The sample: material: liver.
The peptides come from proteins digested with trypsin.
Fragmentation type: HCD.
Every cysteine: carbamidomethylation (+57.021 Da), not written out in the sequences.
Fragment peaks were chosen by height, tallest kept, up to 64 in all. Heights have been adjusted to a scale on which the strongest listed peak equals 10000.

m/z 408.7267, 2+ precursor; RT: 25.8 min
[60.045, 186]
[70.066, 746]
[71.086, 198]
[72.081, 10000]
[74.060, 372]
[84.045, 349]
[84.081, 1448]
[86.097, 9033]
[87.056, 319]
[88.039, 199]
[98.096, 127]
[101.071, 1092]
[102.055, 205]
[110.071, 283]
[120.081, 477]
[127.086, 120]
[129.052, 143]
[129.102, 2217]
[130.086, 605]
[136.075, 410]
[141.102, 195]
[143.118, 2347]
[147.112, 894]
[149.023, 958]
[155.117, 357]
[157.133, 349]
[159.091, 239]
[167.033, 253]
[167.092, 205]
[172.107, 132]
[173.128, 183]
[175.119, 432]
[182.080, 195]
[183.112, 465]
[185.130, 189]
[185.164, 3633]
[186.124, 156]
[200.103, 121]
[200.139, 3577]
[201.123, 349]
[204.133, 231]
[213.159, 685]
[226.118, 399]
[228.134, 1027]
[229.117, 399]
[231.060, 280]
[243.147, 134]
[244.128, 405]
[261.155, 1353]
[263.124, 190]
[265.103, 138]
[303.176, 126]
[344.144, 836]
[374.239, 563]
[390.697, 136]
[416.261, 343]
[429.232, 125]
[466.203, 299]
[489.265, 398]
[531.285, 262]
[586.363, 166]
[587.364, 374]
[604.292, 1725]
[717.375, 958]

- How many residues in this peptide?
  Length: 7 residues.

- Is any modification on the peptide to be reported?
  No modification to report.

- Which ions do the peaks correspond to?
  - 147.112: y1 +K
- 261.155: y2 +N
- 374.239: y3 +L
- 489.265: y4 +D
- 604.292: y5 +D
- 717.375: y6 +L
- 213.159: b2 +VL
- 129.102: y1-H2O
- 130.086: y1-NH3
- 243.147: y2-H2O
- 244.128: y2-NH3
- 185.164: a2
- 200.139: internal-LN-CO
- 201.123: internal-LD-CO
- 228.134: internal-LN
- 229.117: internal-LD
- 231.060: internal-DD
- 344.144: internal-LDD
- 72.081: imm. V
- 84.081: imm. K-NH3
- 86.097: imm. L/I
- 87.056: imm. N
- 88.039: imm. D

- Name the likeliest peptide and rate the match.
  VLDDLNK 0.99

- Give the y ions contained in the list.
  y1, y2, y3, y4, y5 and y6.

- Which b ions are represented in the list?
  b2.

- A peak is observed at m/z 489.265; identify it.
  At m/z 489.265 the ion is y4, which denotes the last 4 residues (DLNK), charge 1+.

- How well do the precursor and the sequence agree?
  Calc. m/z 408.7267, error 0.0 ppm.